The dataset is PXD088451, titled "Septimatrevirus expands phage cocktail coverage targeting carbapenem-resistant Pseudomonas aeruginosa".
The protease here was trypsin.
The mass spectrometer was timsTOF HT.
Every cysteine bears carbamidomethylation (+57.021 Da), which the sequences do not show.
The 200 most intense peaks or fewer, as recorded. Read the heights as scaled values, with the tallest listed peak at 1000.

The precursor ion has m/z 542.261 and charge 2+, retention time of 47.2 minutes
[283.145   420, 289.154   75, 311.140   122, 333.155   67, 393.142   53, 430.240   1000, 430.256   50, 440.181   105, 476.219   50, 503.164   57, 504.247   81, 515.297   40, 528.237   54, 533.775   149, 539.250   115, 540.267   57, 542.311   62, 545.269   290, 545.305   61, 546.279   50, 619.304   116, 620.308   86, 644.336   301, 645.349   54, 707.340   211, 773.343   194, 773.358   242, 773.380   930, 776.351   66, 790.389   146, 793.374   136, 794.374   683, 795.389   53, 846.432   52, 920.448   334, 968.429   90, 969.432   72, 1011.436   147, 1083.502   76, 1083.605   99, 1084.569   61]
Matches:
#1 YFEVDPGTR (confidence 0.99)
Monoisotopic mass: 1082.5033 Da | Bonds covered: 5 of 8 | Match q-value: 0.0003 | Residues the ladder does not order: P6-R9
Fragment ions:
a2: 283.145
b2: 311.140
y4: 430.240
b3: 440.181
y5-NH3: 528.237
b4: 539.250
y5: 545.269
y6: 644.336
y7: 773.380
y8: 920.448